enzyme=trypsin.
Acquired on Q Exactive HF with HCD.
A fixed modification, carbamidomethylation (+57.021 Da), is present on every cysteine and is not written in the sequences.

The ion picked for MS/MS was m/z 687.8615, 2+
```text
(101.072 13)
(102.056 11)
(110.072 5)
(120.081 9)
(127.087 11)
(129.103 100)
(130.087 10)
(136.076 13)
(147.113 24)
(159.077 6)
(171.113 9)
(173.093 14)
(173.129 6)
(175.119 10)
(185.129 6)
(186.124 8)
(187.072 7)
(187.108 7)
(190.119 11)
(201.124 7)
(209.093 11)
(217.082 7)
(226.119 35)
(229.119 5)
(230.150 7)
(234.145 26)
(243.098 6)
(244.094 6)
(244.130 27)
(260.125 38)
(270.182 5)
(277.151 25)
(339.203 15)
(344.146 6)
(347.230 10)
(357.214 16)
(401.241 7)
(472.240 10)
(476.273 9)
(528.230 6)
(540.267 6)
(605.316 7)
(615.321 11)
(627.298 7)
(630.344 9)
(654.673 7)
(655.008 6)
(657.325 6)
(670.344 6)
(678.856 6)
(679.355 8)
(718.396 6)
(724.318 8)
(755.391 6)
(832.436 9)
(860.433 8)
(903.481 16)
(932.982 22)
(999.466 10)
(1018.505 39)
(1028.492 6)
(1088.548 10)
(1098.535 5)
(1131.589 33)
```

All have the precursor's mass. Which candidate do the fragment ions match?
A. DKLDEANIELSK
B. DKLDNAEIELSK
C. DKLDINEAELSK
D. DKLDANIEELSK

D, namely DKLDANIEELSK.

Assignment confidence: very high
Interpreted peaks: 147.113 [y1+ +K] | 234.145 [y2+ +S] | 347.230 [y3+ +L] | 476.273 [y4+ +E] | 605.316 [y5+ +E] | 718.396 [y6+ +I] | 832.436 [y7+ +N] | 903.481 [y8+ +A] | 1018.505 [y9+ +D] | 1131.589 [y10+ +L] | 630.344 [y11++ +K] | 244.130 [b2+ +DK] | 357.214 [b3+ +L] | 472.240 [b4+ +D] | 657.325 [b6+ +AN] | 1028.492 [b9+ +IEE] | 129.103 [y1-H2O+] | 130.087 [y1-NH3+] | 226.119 [b2-H2O+] | 339.203 [b3-H2O+] | 678.856 [p-H2O++] | 102.056 [immonium E] | 679.355 [p-H2O++ 13C]